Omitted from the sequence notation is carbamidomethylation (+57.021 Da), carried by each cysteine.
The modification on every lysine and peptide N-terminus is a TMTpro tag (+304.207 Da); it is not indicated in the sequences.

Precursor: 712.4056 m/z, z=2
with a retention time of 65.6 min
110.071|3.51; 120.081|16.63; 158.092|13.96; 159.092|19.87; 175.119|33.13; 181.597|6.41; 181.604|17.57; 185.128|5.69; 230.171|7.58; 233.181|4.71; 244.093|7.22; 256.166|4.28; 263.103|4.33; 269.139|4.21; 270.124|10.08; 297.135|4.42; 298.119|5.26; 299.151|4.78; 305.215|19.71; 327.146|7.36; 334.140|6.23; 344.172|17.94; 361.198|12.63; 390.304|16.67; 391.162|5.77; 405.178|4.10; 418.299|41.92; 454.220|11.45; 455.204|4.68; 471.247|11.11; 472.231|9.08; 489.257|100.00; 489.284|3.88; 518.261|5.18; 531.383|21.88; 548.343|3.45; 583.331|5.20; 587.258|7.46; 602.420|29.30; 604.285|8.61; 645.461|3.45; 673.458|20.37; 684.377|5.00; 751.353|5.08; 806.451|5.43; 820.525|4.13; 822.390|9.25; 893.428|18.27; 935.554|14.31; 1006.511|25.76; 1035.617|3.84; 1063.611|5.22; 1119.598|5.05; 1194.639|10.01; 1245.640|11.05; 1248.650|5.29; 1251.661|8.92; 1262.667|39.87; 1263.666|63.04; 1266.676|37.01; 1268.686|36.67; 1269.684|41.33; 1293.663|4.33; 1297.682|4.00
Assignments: [(175.119, "y1 +R"), (361.198, "y2 +W"), (489.257, "y3 +Q"), (604.285, "y4 +D"), (751.353, "y5 +F"), (822.390, "y6 +A"), (893.428, "y7 +A"), (1006.511, "y8 +L"), (418.299, "b1 +L"), (531.383, "b2 +L"), (602.420, "b3 +A"), (673.458, "b4 +A"), (820.525, "b5 +F"), (935.554, "b6 +D"), (1063.611, "b7 +Q"), (158.092, "y1-NH3"), (344.172, "y2-NH3"), (471.247, "y3-H2O"), (472.231, "y3-NH3"), (587.258, "y4-NH3"), (390.304, "a1"), (645.461, "a4"), (1035.617, "a7"), (185.128, "internal LA"), (244.093, "internal DQ"), (256.166, "internal LAA"), (263.103, "internal FD"), (334.140, "internal AFD"), (391.162, "internal FDQ"), (405.178, "internal AAFD"), (120.081, "F immonium"), (159.092, "W immonium"), (305.215, "tag ion")]
Assignment: LLAAFDQWR
Chance of being right: 0.99
Modified residues: only the fixed ones
Chemical formula: C61[13C]7H103N15[15N]2O16
Monoisotopic mass: 1422.7944 Da
Error: +1.6 ppm
Matched intensity: 58%
Backbone bonds with an ion: 8 of 8
Protein: Dihydropyrimidinase-related protein 2 (Dpysl2, O08553)
Taxon: Mus musculus

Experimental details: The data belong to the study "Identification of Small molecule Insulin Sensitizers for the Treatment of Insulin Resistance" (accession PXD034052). Species sampled: Mus musculus. Sample details: multiplex: pooled TMTpro-16plex channels of mixed experimental conditions. Enzyme: trypsin. Which instrument and fragmentation? Orbitrap Eclipse and HCD.